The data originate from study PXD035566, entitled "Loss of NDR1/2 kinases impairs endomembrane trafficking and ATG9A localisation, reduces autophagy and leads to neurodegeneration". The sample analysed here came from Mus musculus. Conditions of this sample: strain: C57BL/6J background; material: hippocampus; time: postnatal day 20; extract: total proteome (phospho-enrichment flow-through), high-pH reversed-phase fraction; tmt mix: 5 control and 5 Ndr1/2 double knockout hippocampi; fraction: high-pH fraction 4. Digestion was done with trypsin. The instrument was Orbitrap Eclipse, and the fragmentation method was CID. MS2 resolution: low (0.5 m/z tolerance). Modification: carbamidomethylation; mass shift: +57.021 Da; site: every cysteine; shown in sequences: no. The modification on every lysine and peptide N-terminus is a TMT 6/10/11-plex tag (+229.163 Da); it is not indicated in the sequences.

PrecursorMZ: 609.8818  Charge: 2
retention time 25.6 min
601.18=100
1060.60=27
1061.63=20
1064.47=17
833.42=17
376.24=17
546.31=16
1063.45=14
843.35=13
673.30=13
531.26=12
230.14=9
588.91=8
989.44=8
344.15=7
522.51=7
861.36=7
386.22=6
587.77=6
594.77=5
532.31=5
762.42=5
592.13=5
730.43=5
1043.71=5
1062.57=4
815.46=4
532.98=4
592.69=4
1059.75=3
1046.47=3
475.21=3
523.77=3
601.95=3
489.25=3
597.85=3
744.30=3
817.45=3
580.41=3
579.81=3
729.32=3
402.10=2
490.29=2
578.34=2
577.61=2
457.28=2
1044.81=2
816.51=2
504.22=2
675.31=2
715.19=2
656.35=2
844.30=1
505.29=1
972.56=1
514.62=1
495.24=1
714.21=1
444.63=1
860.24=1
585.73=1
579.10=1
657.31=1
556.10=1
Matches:
* RASEAVK | 99%
Precursor mass error: -0.6 ppm | Matched intensity: 44% | Backbone bonds with an ion: 5 of 6 | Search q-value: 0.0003 | Order not shown by the fragments: S3-E4
Marked peaks: 376.24 -> y1; 386.22 -> b1; 475.21 -> y2; 546.31 -> y3; 601.18 -> precursor-H2O^2; 673.30 -> b4; 762.42 -> y5; 833.42 -> y6; 843.35 -> b6; 844.30 -> b6 isotope